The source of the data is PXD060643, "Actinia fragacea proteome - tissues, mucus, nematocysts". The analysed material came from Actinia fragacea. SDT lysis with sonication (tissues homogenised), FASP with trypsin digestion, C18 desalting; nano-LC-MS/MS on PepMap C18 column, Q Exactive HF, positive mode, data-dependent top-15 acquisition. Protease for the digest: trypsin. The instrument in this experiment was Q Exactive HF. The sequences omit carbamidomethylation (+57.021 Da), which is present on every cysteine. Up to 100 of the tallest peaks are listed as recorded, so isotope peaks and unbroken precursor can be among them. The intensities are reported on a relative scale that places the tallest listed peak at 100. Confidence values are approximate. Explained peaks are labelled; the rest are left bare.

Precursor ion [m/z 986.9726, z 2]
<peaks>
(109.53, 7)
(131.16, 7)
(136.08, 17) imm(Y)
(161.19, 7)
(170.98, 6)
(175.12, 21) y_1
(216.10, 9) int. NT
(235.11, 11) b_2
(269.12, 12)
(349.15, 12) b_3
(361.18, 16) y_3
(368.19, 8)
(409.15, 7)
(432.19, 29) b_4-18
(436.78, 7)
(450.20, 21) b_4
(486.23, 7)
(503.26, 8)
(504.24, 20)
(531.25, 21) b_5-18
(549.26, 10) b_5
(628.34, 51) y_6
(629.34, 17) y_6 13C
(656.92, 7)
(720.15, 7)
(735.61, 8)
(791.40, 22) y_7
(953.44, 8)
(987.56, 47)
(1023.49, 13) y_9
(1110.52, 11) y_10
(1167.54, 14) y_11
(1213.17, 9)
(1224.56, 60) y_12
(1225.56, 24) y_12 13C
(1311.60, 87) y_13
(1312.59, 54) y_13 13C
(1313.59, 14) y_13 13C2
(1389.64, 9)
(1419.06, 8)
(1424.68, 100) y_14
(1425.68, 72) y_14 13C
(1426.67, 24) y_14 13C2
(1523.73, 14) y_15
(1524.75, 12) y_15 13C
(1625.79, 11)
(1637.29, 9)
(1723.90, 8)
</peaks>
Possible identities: {"YANTVLSGGSTMYPGIADR": 0.99}
Calculated monoisotopic mass: 1971.9360 Da
Share of listed intensity explained: 77%
Cleavages seen: 13 of 18
Measured neutral mass: 1971.931 Da
Peptide ends: one end was not made by the enzyme
Stretches of unproven order: Y1-A2, T11-M12, P14-I16, A17-D18